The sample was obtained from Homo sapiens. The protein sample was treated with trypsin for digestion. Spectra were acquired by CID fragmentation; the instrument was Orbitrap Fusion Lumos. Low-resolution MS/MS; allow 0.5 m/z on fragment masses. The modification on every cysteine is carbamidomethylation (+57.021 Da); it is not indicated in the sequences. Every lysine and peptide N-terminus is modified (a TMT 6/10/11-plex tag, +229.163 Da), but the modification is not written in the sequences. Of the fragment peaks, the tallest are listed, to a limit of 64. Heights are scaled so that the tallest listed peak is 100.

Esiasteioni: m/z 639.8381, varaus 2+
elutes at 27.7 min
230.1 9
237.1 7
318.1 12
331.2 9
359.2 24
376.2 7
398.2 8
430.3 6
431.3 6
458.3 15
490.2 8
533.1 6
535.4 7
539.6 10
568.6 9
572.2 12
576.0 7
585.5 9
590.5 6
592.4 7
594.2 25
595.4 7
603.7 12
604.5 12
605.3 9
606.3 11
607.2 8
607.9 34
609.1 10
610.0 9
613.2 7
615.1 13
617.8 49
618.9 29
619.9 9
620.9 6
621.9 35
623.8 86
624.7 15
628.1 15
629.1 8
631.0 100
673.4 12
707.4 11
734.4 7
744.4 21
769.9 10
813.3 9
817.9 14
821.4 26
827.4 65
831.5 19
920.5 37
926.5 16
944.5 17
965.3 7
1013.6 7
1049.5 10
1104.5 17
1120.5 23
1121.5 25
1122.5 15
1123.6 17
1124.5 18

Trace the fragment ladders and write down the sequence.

The precursor ion at m/z 639.8381 carries charge 2+, so its neutral mass is 1277.662 Da.

y ions, from the C-terminus, starting at water plus a proton (19.018):
y? 535.4: +516.4 = unidentified residues
y? 606.3: +70.9 = A
y? 707.4: +101.1 = T
y? 821.4: +114.0 = N
y? 920.5: +99.1 = V
Taking the last y ion from MH+ leaves 358.2 = E with the terminal +229.16

Reading the b ions from the N-terminus, with a proton (1.007) as the start:
b1 359.2: +358.2 = E with the terminal +229.16
b2 458.3: +99.1 = V
b3 572.2: +113.9 = N
b4 673.4: +101.2 = T
b5 744.4: +71.0 = A
b6 831.5: +87.1 = S
b7 944.5: +113.0 = L/I
b8 1104.5: +160.0 = C(+57.02)
Delta (MH+ - H2O - last b): 156.2 = R

The matched peptide is EVNTASLCR, calculated mass 1277.660 Da. The ladders do not distinguish L from I.

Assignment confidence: 99%
Fragment ions: 535.4 (y4), 606.3 (y5 +A), 707.4 (y6 +T), 821.4 (y7 +N), 920.5 (y8 +V), 359.2 (b1 +E), 458.3 (b2 +V), 572.2 (b3 +N), 673.4 (b4 +T), 744.4 (b5 +A), 831.5 (b6 +S), 944.5 (b7 +L), 1104.5 (b8 +C), 318.1 (y2-NH3), 431.3 (y3-NH3), 926.5 (b7-H2O), 331.2 (a1), 631.0 (precursor-H2O++)